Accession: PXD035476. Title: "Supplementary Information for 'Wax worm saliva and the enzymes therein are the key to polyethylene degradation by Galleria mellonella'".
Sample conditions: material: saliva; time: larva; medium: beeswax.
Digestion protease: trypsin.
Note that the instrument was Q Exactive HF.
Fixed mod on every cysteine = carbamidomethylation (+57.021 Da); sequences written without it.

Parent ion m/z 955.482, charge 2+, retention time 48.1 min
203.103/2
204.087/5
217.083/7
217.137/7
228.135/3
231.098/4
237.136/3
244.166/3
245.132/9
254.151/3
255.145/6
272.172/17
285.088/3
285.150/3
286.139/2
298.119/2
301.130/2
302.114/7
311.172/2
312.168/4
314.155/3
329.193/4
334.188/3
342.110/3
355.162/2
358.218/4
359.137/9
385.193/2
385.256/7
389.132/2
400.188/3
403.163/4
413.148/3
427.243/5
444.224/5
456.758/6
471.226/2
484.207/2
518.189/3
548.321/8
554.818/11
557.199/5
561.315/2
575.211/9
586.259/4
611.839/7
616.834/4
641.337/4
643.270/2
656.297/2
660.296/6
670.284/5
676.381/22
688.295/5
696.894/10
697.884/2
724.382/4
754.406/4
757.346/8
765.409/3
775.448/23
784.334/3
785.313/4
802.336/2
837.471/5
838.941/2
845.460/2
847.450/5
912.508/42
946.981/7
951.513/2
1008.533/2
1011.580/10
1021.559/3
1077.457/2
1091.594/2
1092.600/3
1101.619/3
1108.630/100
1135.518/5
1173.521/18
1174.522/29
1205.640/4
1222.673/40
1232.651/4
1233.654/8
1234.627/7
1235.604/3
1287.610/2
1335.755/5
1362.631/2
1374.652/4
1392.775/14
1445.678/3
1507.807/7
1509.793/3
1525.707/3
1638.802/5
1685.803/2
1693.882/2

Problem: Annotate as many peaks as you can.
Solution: y(2) +PR at 272.172, y(3) +L at 385.256, y(4) +Y at 548.321, y(5) +Q at 676.381, y(6) +V at 775.448, y(7) +H at 912.508, y(8) +V at 1011.580, y(9) +P at 1108.630, y(9)^2 at 554.818, y(10) +N at 1222.673, y(10)^2 at 611.839, y(11) +L at 1335.755, y(12) +G at 1392.775, y(12)^2 at 696.894, y(13) +D at 1507.807, y(13)^2 at 754.406, y(14) +W at 1693.882, y(14)^2 at 847.450, b(2) +SE at 217.083, b(3) +W at 403.163, b(4) +D at 518.189, b(5) +G at 575.211, b(6) +L at 688.295, b(7) +N at 802.336, b(10) +PVH at 1135.518, b(13) +VQY at 1525.707, b(14) +L at 1638.802, y(2)-NH3 at 255.145, y(9)-NH3 at 1091.594, y(10)-NH3 at 1205.640, y(14)-NH3^2 at 838.941, b(5)-H2O at 557.199, b(6)-H2O at 670.284, b(7)-H2O at 784.334, b(7)-NH3 at 785.313, a(6) at 660.296, precursor-NH3^2 at 946.981, int LN at 228.135, int VH at 237.136, int DGL at 286.139, int WD at 302.114, int NPV at 311.172, int PVH at 334.188, int WDG at 359.137, int PVHVQ at 561.315, int PVHVQY at 724.382, y(9)-NH3 13C at 1092.600

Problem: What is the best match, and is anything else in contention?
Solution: SEWDGLNPVHVQYLPR
Certainty: 99%

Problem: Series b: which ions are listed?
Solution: b2, b3, b4, b5, b6, b7, b10, b13 and b14.

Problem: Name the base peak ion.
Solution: You are looking at y(9) at m/z 1108.630, which corresponds to the last 9 residues (PVHVQYLPR), charge 1+.

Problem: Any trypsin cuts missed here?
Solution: Count: 0.

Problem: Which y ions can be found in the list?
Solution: y2, y3, y4, y5, y6, y7, y8, y9, y10, y11, y12, y13 and y14.